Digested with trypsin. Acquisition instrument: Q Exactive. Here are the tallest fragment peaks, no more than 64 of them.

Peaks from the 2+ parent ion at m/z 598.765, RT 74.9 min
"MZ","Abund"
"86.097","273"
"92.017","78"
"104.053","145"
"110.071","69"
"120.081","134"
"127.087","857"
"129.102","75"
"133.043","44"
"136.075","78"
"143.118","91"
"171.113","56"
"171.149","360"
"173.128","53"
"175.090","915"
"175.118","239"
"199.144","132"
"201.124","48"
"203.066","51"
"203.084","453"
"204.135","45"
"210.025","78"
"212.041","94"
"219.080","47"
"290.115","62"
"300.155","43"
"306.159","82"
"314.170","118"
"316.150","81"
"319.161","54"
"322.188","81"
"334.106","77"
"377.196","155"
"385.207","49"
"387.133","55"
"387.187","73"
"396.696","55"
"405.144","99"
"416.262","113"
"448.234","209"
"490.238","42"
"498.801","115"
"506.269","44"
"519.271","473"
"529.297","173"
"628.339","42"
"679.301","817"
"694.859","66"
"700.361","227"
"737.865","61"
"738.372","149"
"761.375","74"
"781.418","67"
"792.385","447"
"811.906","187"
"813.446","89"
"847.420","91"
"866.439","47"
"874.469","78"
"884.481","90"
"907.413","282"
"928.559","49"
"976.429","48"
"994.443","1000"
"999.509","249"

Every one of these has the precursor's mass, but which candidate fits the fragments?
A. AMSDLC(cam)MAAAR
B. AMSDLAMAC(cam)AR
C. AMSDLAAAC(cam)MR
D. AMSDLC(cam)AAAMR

AMSDLC(cam)AAAMR, option D. Count the b and y ions that match: 10 for A, 9 for B, 10 for C and 13 for D.

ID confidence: 99%
Peak labels:
ion	m/z
y(9)	994.443
a(2)	175.090
y(6)	679.301
y(5)	519.271
b(2)	203.084
y(7)	792.385
y(8)	907.413
immonium L/I	86.097
y(1)	175.118
y(4)	448.234
y(3)	377.196
immonium M	104.053
b(4)	405.144
y(2)	306.159
internal-SDL	316.150
internal-MSD	334.106
b(3)	290.115
y(7)(2+)	396.696
b(4)-H2O	387.133
internal-SD	203.066
y(9)-H2O	976.429
internal-MS	219.080
immonium C(cam)	133.043